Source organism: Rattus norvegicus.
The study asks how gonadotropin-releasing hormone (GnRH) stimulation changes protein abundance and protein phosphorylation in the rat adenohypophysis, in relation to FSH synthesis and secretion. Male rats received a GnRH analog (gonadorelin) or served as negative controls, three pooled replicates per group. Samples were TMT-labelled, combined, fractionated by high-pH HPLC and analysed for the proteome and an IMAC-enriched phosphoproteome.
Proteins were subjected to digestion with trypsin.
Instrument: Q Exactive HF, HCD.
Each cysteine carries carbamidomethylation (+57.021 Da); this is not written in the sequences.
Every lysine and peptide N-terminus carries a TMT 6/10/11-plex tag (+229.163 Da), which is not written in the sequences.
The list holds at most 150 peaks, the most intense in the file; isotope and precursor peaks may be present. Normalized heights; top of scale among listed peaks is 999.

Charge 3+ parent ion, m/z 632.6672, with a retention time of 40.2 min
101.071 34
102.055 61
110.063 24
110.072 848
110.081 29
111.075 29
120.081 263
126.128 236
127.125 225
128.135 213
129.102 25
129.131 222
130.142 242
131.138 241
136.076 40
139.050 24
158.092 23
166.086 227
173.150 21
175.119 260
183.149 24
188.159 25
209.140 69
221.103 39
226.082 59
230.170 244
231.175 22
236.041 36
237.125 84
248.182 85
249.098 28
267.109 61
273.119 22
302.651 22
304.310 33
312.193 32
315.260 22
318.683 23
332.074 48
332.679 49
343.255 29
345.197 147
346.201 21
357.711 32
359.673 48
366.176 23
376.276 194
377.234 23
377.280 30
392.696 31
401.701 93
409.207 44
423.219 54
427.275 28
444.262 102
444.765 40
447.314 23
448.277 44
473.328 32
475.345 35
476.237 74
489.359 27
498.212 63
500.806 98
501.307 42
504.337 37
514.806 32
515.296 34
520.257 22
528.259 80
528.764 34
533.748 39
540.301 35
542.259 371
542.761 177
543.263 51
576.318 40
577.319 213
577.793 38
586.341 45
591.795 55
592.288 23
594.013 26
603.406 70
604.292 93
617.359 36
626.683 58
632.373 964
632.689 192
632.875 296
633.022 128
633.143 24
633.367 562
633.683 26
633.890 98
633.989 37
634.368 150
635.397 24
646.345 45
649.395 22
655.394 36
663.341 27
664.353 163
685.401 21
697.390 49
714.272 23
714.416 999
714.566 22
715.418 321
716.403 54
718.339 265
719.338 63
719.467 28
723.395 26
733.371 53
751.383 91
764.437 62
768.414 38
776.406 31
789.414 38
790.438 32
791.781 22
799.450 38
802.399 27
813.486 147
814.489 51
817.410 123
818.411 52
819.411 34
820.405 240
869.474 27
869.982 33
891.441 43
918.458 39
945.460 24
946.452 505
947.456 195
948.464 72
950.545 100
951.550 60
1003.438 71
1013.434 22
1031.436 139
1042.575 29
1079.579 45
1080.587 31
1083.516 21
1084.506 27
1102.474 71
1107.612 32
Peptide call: N[Deamidated]MQNVEHVPLTLDR
Confidence: almost certain, 99%
Modifications: deamidation on N1; Elemental formula: C78[13C]4H135N22[15N]O26S; Monoisotopic mass: 1894.9774 Da; Share of listed intensity explained: 51%; Backbone bonds with an ion: 10 of 13; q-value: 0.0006; Protein match: Proteasome subunit beta type-1 (Psmb1, P18421); Observed mass: 1894.980 Da; Stretches of unproven order: L10-D13
Peak assignments: 175.119: y1 +R | 617.359: y5 | 714.416: y6 +P | 357.711: y6++ | 813.486: y7 +V | 950.545: y8 +H | 1079.579: y9 +E | 540.301: y9++ | 776.406: y13++ | 345.197: b1 +N[Deamidated] | 476.237: b2 +M | 604.292: b3 +Q | 718.339: b4 +N | 817.410: b5 +V | 946.452: b6 +E | 1083.516: b7 +H | 542.259: b7++ | 591.795: b8++ +V | 158.092: y1-NH3 | 273.119: y2-NH3 | 697.390: y6-NH3 | 533.748: b7-NH3++ | 789.414: a5 | 918.458: a6 | 249.098: internal-EH-H2O | 267.109: internal-EH | 312.193: internal-PLT | 366.176: internal-VEH | 101.071: immonium Q | 102.055: immonium E | 110.072: immonium H | 230.170: cleaved tag | 126.128: reporter ion | 127.125: reporter ion | 128.135: reporter ion | 129.131: reporter ion | 130.142: reporter ion | 131.138: reporter ion | 111.075: immonium H M+1 | 231.175: cleaved tag M+1 | 346.201: b1 M+1 | 542.761: b7++ M+1 | 543.263: b7++ M+2 | 715.418: y6 M+1 | 719.338: b4 M+1 | 814.489: y7 M+1 | 818.411: b5 M+1 | 819.411: b5 M+2 | 947.456: b6 M+1 | 948.464: b6 M+2 | 951.550: y8 M+1 | 1080.587: y9 M+1